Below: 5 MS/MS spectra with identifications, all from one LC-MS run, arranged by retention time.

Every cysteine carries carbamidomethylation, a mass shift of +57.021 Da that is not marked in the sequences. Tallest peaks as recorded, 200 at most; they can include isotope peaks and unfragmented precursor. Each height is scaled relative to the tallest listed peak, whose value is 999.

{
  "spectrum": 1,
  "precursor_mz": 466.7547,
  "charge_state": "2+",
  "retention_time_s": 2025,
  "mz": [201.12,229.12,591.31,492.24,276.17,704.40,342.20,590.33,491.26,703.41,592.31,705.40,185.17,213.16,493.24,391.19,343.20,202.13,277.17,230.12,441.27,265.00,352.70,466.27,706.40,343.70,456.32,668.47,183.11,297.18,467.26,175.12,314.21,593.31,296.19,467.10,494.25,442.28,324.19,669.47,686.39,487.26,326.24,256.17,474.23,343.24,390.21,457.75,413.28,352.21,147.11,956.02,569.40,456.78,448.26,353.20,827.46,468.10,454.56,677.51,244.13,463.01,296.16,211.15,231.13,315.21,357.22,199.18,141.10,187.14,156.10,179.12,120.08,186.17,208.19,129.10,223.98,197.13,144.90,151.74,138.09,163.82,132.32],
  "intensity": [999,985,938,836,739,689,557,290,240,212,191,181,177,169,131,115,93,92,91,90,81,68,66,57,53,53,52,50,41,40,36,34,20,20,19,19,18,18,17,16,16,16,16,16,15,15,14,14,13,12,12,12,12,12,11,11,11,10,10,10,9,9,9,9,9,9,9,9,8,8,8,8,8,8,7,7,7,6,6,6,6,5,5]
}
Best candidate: DLLVTN[+0.9840]TR
Estimated probability: 0.99
Marked peaks: 201.12 [a_2], 229.12 [b_2], 591.31 [y_5], 492.24 [y_4], 276.17 [y_2], 704.40 [y_6], 342.20 [b_3], 592.31 [y_5 iso1], 705.40 [y_6 iso1], 185.17 [int LV-CO], 213.16 [int LV], 493.24 [y_4 iso1], 391.19 [y_3], 202.13 [a_2 iso1], 277.17 [y_2 iso1], 230.12 [b_2 iso1], 441.27 [b_4], 352.70 [y_6++], 706.40 [y_6 iso2], 343.70 [y_6-H2O++], 175.12 [y_1], 314.21 [a_3], 494.25 [y_4 iso2], 442.28 [b_4 iso1], 324.19 [b_3-H2O], 686.39 [y_6-H2O], 326.24 [int LLV], 474.23 [y_4-H2O], 457.75 [precursor-H2O++], 413.28 [a_4], 353.20 [y_6++ iso1], 231.13 [b_2 iso2], 315.21 [a_3 iso1], 186.17 [int LV-CO iso1]

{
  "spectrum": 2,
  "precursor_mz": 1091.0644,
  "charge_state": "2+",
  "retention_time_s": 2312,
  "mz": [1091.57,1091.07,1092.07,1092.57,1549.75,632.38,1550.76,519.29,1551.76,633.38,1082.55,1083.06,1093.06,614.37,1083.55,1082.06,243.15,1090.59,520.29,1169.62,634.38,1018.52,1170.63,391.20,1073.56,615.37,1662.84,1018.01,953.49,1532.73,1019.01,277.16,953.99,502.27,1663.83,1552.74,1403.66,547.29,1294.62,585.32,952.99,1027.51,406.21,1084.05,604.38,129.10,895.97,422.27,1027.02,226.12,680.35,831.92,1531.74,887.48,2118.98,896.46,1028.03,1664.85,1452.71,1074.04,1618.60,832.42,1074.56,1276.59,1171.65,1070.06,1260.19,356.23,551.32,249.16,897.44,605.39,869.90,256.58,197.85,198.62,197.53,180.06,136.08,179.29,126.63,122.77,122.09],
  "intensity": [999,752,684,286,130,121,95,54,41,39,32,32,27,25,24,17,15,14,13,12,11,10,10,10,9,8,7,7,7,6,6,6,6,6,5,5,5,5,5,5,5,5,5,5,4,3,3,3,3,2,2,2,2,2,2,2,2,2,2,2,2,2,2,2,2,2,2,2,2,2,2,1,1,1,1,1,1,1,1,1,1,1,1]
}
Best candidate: IYNKIPGTSNNGLEEEFKK
Estimated probability: 0.99
Marked peaks: 1091.57 [precursor++ iso1], 1091.07 [precursor++], 1092.07 [precursor++ iso2], 1092.57 [precursor++ iso3], 1549.75 [y_14], 632.38 [b_5], 1550.76 [y_14 iso1], 519.29 [b_4], 1551.76 [y_14 iso2], 633.38 [b_5 iso1], 1082.55 [precursor-NH3++], 1083.06 [precursor-NH3++ iso1], 614.37 [b_5-H2O], 1083.55 [precursor-NH3++ iso2], 1082.06 [precursor-H2O++], 243.15 [int NK], 520.29 [b_4 iso1], 634.38 [b_5 iso2], 1018.52 [b_18++ iso1], 391.20 [b_3], 615.37 [b_5-H2O iso1], 1662.84 [y_15], 1018.01 [b_18++], 953.49 [y_17++ iso1], 1532.73 [y_14-NH3], 1019.01 [b_18++ iso2], 277.16 [b_2], 953.99 [y_17++ iso2], 502.27 [b_4-NH3], 1663.83 [y_15 iso1], 547.29 [y_9++], 1294.62 [y_11], 952.99 [y_17++], 406.21 [int YNK], 1084.05 [precursor-NH3++ iso3], 604.38 [a_5], 129.10 [y_1-H2O], 895.97 [y_16++], 422.27 [y_3], 680.35 [y_5], 831.92 [y_15++], 1531.74 [y_14-H2O], 887.48 [b_8], 896.46 [y_16++ iso1], 1664.85 [y_15 iso2], 1452.71 [y_13], 832.42 [y_15++ iso1], 1276.59 [y_11-H2O], 356.23 [int NKI], 551.32 [y_4], 249.16 [a_2], 136.08 [imm. Y]

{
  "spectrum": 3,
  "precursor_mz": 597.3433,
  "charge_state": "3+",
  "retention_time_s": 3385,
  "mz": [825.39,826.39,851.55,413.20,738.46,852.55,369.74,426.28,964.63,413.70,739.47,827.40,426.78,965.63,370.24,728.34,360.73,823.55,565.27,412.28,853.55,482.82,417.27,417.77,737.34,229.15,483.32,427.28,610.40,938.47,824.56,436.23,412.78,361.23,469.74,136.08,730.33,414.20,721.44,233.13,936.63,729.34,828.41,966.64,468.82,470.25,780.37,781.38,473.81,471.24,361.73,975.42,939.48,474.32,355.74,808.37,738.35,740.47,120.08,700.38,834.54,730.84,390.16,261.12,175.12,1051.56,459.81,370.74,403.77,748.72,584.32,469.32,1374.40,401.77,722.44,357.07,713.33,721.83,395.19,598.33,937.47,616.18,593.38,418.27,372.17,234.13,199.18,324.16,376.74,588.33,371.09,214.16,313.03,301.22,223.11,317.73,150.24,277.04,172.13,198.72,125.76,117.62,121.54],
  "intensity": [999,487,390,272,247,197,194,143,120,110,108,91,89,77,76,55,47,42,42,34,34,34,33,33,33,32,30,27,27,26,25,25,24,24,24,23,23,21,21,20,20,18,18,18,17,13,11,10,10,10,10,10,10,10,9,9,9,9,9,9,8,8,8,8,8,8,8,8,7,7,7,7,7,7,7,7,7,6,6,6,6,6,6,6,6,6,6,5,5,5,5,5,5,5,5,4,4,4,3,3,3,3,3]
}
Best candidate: KNRVLQIIPYEFNR
Estimated probability: 0.90
Marked peaks: 825.39 [y_6], 826.39 [y_6 iso1], 413.20 [y_6++], 413.70 [y_6++ iso1], 827.40 [y_6 iso2], 728.34 [y_5], 565.27 [y_4], 938.47 [y_7], 436.23 [y_3], 361.23 [b_6-H2O++], 469.74 [y_7++], 136.08 [imm. Y], 414.20 [y_6++ iso2], 721.44 [b_6-H2O], 233.13 [int PY-CO], 729.34 [y_5 iso1], 828.41 [y_6 iso3], 361.73 [b_6-H2O++ iso1], 939.48 [y_7 iso1], 808.37 [y_6-NH3], 120.08 [imm. F], 834.54 [b_7-H2O], 390.16 [int PYE], 261.12 [int PY], 175.12 [y_1], 1051.56 [y_8], 722.44 [b_6-H2O iso1], 593.38 [b_5-H2O], 234.13 [int PY-CO iso1]

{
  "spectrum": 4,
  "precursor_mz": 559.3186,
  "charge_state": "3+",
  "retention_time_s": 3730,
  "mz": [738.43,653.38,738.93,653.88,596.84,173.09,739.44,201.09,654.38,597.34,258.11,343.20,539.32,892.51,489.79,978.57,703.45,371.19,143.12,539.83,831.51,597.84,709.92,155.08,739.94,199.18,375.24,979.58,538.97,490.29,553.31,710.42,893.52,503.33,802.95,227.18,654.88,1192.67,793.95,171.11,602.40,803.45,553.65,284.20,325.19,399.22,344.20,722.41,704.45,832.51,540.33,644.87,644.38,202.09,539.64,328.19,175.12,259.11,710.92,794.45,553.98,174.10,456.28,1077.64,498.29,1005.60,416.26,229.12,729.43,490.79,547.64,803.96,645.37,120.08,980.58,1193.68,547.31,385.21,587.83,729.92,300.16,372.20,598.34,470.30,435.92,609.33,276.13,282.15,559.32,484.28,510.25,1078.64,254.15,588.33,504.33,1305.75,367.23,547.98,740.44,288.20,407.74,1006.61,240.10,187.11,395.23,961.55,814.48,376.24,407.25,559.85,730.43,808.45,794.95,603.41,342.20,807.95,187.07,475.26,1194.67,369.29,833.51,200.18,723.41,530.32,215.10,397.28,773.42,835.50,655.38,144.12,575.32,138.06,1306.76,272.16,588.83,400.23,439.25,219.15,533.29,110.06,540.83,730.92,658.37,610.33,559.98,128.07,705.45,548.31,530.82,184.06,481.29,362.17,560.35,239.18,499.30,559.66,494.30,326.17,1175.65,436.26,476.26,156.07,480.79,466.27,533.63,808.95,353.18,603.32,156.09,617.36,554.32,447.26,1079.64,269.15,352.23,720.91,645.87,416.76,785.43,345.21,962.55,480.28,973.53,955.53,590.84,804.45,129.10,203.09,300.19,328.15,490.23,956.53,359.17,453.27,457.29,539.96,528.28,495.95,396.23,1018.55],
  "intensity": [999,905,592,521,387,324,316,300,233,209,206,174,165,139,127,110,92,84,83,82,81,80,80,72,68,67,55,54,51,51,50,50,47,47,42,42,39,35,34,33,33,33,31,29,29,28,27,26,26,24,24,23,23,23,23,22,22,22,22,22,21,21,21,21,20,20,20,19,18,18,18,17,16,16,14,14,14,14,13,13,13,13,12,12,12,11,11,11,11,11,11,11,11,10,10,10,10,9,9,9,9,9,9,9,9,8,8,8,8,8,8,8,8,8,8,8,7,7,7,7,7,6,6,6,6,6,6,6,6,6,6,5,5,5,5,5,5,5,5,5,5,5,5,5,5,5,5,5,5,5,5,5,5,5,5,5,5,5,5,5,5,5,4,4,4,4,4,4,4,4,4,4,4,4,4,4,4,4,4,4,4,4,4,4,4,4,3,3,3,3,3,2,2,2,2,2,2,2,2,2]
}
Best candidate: AEGILDVFQTVKSLR
Estimated probability: 0.99
Marked peaks: 738.43 [y_13++], 653.38 [y_11++], 738.93 [y_13++ iso1], 653.88 [y_11++ iso1], 596.84 [y_10++], 173.09 [a_2], 739.44 [y_13++ iso2], 201.09 [b_2], 654.38 [y_11++ iso2], 597.34 [y_10++ iso1], 258.11 [b_3], 343.20 [a_4], 539.32 [y_9++], 489.79 [y_8++], 978.57 [y_8], 703.45 [y_6], 371.19 [b_4], 143.12 [int GI-CO], 539.83 [y_9++ iso1], 831.51 [y_7], 597.84 [y_10++ iso2], 709.92 [y_12++], 739.94 [y_13++ iso3], 199.18 [int IL-CO], 375.24 [y_3], 979.58 [y_8 iso1], 490.29 [y_8++ iso1], 553.31 [precursor-H2O+++], 710.42 [y_12++ iso1], 503.33 [y_4], 802.95 [y_14++], 227.18 [int IL], 654.88 [y_11++ iso3], 1192.67 [y_10], 793.95 [y_14-H2O++], 171.11 [int GI], 602.40 [y_5], 803.45 [y_14++ iso1], 553.65 [precursor-H2O+++ iso1], 284.20 [int GIL], 399.22 [int GILD], 344.20 [a_4 iso1], 704.45 [y_6 iso1], 832.51 [y_7 iso1], 540.33 [y_9++ iso2], 644.87 [y_11-H2O++ iso1], 644.38 [y_11-H2O++], 202.09 [b_2 iso1], 328.19 [int LDV], 175.12 [y_1], 259.11 [b_3 iso1], 710.92 [y_12++ iso2], 794.45 [y_14-H2O++ iso1], 553.98 [precursor-H2O+++ iso2], 174.10 [a_2 iso1], 456.28 [a_5], 1077.64 [y_9], 416.26 [y_7++], 229.12 [int LD], 729.43 [y_13-H2O++], 490.79 [y_8++ iso2], 803.96 [y_14++ iso2], 645.37 [y_11-H2O++ iso2], 120.08 [imm. F], 980.58 [y_8 iso2], 1193.68 [y_10 iso1], 587.83 [y_10-H2O++], 729.92 [y_13-NH3++], 300.16 [int EGI], 372.20 [b_4 iso1], 598.34 [y_10++ iso3], 276.13 [int FQ], 282.15 [int EGI-H2O], 559.32 [precursor+++], 484.28 [b_5], 1078.64 [y_9 iso1], 588.33 [y_10-H2O++ iso1], 504.33 [y_4 iso1], 1305.75 [y_11], 288.20 [y_2], 407.74 [y_7-NH3++], 240.10 [b_3-H2O], 187.11 [int DV-CO], 961.55 [y_8-NH3], 814.48 [y_7-NH3], 376.24 [y_3 iso1], 407.25 [y_7-H2O++], 794.95 [y_14-H2O++ iso2], 603.41 [y_5 iso1], 342.20 [int ILD], 187.07 [int EG], 475.26 [int LDVF], 1194.67 [y_10 iso2], 833.51 [y_7 iso2], 200.18 [int IL-CO iso1], 530.32 [y_9-H2O++], 215.10 [int DV], 144.12 [int GI-CO iso1], 1306.76 [y_11 iso1], 588.83 [y_10-H2O++ iso2], 400.23 [int GILD iso1], 540.83 [y_9++ iso3], 559.98 [precursor+++ iso2], 705.45 [y_6 iso2], 530.82 [y_9-H2O++ iso1], 481.29 [y_8-H2O++ iso1], 362.17 [int DVF], 559.66 [precursor+++ iso1], 1175.65 [y_10-NH3], 480.79 [y_8-H2O++], 466.27 [b_5-H2O], 353.18 [b_4-H2O], 554.32 [precursor-H2O+++ iso3], 1079.64 [y_9 iso2], 352.23 [y_6++], 416.76 [y_7++ iso1], 345.21 [a_4 iso2], 962.55 [y_8-NH3 iso1], 203.09 [b_2 iso2], 490.23 [int DVFQ], 457.29 [a_5 iso1]

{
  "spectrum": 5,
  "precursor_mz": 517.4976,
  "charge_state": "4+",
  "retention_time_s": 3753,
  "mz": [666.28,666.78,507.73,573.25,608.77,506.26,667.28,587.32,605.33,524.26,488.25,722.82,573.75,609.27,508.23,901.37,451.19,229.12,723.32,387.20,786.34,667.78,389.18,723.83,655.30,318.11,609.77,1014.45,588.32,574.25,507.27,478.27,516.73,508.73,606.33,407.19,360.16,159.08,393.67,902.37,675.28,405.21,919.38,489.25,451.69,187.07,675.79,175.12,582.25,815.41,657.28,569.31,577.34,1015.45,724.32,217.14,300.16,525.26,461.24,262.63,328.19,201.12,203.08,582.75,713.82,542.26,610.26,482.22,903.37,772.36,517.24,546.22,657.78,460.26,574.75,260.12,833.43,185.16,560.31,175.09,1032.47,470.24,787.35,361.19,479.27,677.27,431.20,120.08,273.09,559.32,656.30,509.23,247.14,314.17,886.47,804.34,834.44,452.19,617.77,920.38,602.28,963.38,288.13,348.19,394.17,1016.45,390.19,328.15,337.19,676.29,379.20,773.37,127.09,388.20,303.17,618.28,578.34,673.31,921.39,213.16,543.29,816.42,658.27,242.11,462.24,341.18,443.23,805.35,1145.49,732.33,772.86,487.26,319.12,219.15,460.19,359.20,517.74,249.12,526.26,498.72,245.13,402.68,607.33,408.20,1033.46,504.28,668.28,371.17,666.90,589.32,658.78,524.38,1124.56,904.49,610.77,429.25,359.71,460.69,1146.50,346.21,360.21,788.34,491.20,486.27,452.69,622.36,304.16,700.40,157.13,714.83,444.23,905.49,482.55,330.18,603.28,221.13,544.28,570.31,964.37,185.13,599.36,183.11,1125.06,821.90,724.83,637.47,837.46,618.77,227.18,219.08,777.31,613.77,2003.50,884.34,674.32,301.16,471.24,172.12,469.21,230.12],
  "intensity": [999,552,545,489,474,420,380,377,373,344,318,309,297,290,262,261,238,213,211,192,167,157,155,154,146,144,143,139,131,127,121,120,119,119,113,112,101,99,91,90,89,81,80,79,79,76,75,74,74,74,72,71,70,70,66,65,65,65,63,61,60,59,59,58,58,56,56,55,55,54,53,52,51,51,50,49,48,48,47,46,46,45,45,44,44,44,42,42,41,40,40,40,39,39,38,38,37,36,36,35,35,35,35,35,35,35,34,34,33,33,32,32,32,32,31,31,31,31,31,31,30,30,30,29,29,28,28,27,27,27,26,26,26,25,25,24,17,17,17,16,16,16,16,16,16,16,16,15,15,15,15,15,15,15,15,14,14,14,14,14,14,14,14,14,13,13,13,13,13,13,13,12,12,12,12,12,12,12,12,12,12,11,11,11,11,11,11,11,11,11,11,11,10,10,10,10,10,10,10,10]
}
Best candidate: TGTFVVIDAMLDMMHTER
Estimated probability: 0.99
Marked peaks: 666.28 [y_11-H2O++], 666.78 [y_11-H2O++ iso1], 507.73 [y_8-H2O++], 573.25 [y_9-H2O++], 608.77 [y_10-H2O++], 506.26 [b_5], 667.28 [y_11-H2O++ iso2], 587.32 [b_6-H2O], 605.33 [b_6], 524.26 [y_4-H2O], 488.25 [b_5-H2O], 722.82 [y_12-H2O++], 573.75 [y_9-H2O++ iso1], 609.27 [y_10-H2O++ iso1], 508.23 [y_8-H2O++ iso1], 901.37 [y_7-H2O], 451.19 [y_7-H2O++], 229.12 [int ID], 723.32 [y_12-H2O++ iso1], 387.20 [y_3-H2O], 786.34 [y_6-H2O], 667.78 [y_11-H2O++ iso3], 389.18 [b_4-H2O], 723.83 [y_12-H2O++ iso2], 655.30 [y_5-H2O], 318.11 [int DAM], 609.77 [y_10-H2O++ iso2], 1014.45 [y_8-H2O], 588.32 [b_6-H2O iso1], 574.25 [y_9-H2O++ iso2], 507.27 [b_5 iso1], 478.27 [a_5], 508.73 [y_8-H2O++ iso2], 606.33 [b_6 iso1], 407.19 [b_4], 360.16 [int MLD], 159.08 [b_2], 393.67 [y_6-H2O++], 902.37 [y_7-H2O iso1], 675.28 [y_11++], 405.21 [y_3], 919.38 [y_7], 489.25 [b_5-H2O iso1], 451.69 [y_7-H2O++ iso1], 187.07 [int DA], 675.79 [y_11++ iso1], 175.12 [y_1], 582.25 [y_9++], 815.41 [b_8-H2O], 577.34 [a_6], 1015.45 [y_8-H2O iso1], 724.32 [y_12-H2O++ iso3], 217.14 [int ML-CO], 300.16 [int IDA], 525.26 [y_4-H2O iso1], 262.63 [y_4-H2O++], 328.19 [int VID], 201.12 [int ID-CO], 203.08 [int AM], 582.75 [y_9++ iso1], 542.26 [y_4], 610.26 [y_10-H2O++ iso3], 903.37 [y_7-H2O iso2], 772.36 [y_13-H2O++], 574.75 [y_9-H2O++ iso3], 260.12 [b_3], 833.43 [b_8], 185.16 [int VI-CO], 175.09 [int AM-CO], 1032.47 [y_8], 787.35 [y_6-H2O iso1], 479.27 [a_5 iso1], 431.20 [int IDAM], 120.08 [imm. F], 656.30 [y_5-H2O iso1], 509.23 [y_8-H2O++ iso3], 247.14 [int FV], 886.47 [b_9-H2O], 804.34 [y_6], 834.44 [b_8 iso1], 452.19 [y_7-H2O++ iso2], 617.77 [y_10++], 920.38 [y_7 iso1], 348.19 [int TFV], 394.17 [y_6-H2O++ iso1], 1016.45 [y_8-H2O iso2], 390.19 [b_4-H2O iso1], 328.15 [y_5-H2O++], 676.29 [y_11++ iso2], 379.20 [a_4], 388.20 [y_3-H2O iso1], 618.28 [y_10++ iso1], 578.34 [a_6 iso1], 673.31 [y_5], 921.39 [y_7 iso2], 213.16 [int VI], 816.42 [b_8-H2O iso1], 242.11 [b_3-H2O], 805.35 [y_6 iso1], 1145.49 [y_9-H2O], 772.86 [y_13-H2O++ iso1], 319.12 [int DAM iso1], 219.15 [int FV-CO], 460.19 [y_7++], 249.12 [int TF], 526.26 [y_4-H2O iso2], 245.13 [int ML], 402.68 [y_6++], 607.33 [b_6 iso2], 408.20 [b_4 iso1], 589.32 [b_6-H2O iso2], 904.49 [b_9], 460.69 [y_7++ iso1], 1146.50 [y_9-H2O iso1], 346.21 [int FVV], 452.69 [y_7-H2O++ iso3], 304.16 [y_2], 700.40 [b_7-H2O], 330.18 [int TFV-H2O], 603.28 [y_15+++], 221.13 [int TF-CO], 821.90 [y_14-H2O++], 618.77 [y_10++ iso2], 674.32 [y_5 iso1], 301.16 [int IDA iso1], 230.12 [int ID iso1]

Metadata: The sample material stems from Homo sapiens. Enzymatic digestion was performed using trypsin. Fragmentation: HCD.